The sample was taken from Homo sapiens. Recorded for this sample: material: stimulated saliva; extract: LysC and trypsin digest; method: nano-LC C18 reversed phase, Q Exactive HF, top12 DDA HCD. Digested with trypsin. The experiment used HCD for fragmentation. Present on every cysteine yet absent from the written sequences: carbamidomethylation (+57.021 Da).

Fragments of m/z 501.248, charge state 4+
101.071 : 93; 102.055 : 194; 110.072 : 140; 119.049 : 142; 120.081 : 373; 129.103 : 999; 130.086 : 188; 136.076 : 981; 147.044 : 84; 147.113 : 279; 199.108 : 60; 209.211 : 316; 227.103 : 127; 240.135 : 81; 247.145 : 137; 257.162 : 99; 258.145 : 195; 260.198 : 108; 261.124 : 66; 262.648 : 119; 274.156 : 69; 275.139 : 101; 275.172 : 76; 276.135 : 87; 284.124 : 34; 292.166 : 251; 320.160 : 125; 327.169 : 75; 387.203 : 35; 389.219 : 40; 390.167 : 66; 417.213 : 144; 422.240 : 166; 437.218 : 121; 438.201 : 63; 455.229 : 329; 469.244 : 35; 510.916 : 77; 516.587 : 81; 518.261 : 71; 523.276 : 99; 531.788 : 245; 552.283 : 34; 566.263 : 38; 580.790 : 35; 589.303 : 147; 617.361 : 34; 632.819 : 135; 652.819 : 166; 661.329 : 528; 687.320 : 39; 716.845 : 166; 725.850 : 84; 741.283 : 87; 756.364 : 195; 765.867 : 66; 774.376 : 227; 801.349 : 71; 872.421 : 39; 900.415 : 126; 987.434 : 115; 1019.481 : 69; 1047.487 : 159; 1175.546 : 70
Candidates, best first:
#1 YKYPEGSDQERQVFQK [99%]
Elemental formula: C89H132N24O29 | Calculated mass: 2000.9592 Da | Cleavages seen: 10 of 15 | From protein: Protein-glutamine gamma-glutamyltransferase E (TGM3, Q08188) | Protein's organism: Homo sapiens | Residues whose order the peaks leave open: Y1-K2, Q9-V13
Matched peaks: 129.103 is y1-18, 136.076 is immonium Y, 661.329 is y11^2, 120.081 is immonium F, 455.229 is b3, 147.113 is y1, 292.166 is b2, 531.788 is y8^2, 774.376 is y13^2, 258.145 is y2-17, 102.055 is immonium E, 130.086 is y1-17, 422.240 is y3, 652.819 is y11-17^2, 716.845 is y12-18^2, 589.303 is y9^2, 247.145 is internal VF, 632.819 is y10^2, 227.103 is internal PE, 437.218 is b3-18, 275.139 is b2-17, 523.276 is y8-17^2, 257.162 is y2-18, 101.071 is immonium Q, 276.135 is internal FQ, 725.850 is y12^2, 516.587 is y13^3, 275.172 is y2, 518.261 is internal KYPE, 274.156 is b2-18, 261.124 is internal YP, 390.167 is internal YPE, 765.867 is y13-17^2, 438.201 is b3-17, 199.108 is internal PE-28, 389.219 is internal KYP, 580.790 is y9-17^2, 284.124 is internal PEG, 552.283 is b4